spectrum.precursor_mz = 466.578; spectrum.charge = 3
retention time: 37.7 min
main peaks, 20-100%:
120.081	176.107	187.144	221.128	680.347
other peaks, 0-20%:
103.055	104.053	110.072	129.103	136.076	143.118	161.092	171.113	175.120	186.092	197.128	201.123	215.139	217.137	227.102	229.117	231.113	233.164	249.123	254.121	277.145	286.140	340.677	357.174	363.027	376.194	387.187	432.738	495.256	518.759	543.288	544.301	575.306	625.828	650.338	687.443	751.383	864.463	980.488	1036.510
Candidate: FTLGDLAHRPEAA
How sure: high, 99%
PTMs: none; Share of listed intensity explained: 80%; Bonds covered: 9 of 12; Organism: Caulobacter vibrioides; Order not shown by the fragments: G4-D5, P10-E11
Peak annotations: y2 (161.092), y4 (387.187), y5 (543.288), y6 (680.347), y6 2+ (340.677), y7 (751.383), y7 2+ (376.194), y8 (864.463), y8 2+ (432.738), y10 (1036.510), y10 2+ (518.759), y11 2+ (575.306), y12 2+ (625.828), b2 (249.123), b2-H2O (231.113), a2 (221.128), internal LG-CO (143.118), internal LG (171.113), internal TL-CO (187.144), internal TL-H2O (197.128), internal DL-CO (201.123), internal TL (215.139), internal PE (227.102), internal DL (229.117), internal LGD (286.140), internal GDLA (357.174), imm(H) (110.072), imm(F) (120.081)

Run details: Sample source (organism): Caulobacter vibrioides. Sample details: strain: NA1000 derivative; material: cells; extract: anti-FLAG co-immunoprecipitation after formaldehyde crosslinking. Digestion was done with trypsin. Mass spectrometer: Q Exactive Plus. Fragmentation method: HCD.